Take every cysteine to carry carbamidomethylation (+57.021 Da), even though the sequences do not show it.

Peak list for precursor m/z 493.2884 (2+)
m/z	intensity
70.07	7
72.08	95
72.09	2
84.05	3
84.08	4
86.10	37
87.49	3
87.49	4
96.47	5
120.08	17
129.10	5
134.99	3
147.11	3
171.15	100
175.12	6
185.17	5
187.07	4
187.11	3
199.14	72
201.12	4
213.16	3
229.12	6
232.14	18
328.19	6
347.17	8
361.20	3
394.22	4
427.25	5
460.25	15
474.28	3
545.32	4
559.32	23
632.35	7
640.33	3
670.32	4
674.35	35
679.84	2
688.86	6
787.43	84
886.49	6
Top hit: VVLDVIDGR - 99%
Chemical formula: C43H76N12O14 | Monoisotopic mass: 984.5604 Da | Bond coverage: 8 of 8 | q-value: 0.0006 | Protein: Flavin-containing monooxygenase (WBGene00111496, A0A2A6BCC3) | Protein's organism: Pristionchus pacificus | Precursor neutral mass: 984.562 Da | Order taken from the database: none
Peak assignments:
| m/z | ion |
|---|---|
| 175.12 | y1 |
| 232.14 | y2 |
| 347.17 | y3 |
| 460.25 | y4 |
| 559.32 | y5 |
| 674.35 | y6 |
| 787.43 | y7 |
| 394.22 | y7^2 |
| 886.49 | y8 |
| 199.14 | b2 |
| 427.25 | b4 |
| 171.15 | a2 |
| 185.17 | internal VL-CO |
| 201.12 | internal LD-CO |
| 213.16 | internal VL |
| 229.12 | internal LD |
| 328.19 | internal VLD |
| 72.08 | immonium V |
| 86.10 | immonium L/I |

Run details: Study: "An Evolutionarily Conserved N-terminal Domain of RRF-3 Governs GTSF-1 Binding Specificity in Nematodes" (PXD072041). Species listed for the study: Caenorhabditis briggsae and Pristionchus pacificus. Digested with trypsin. Instrument: Q Exactive Plus, HCD.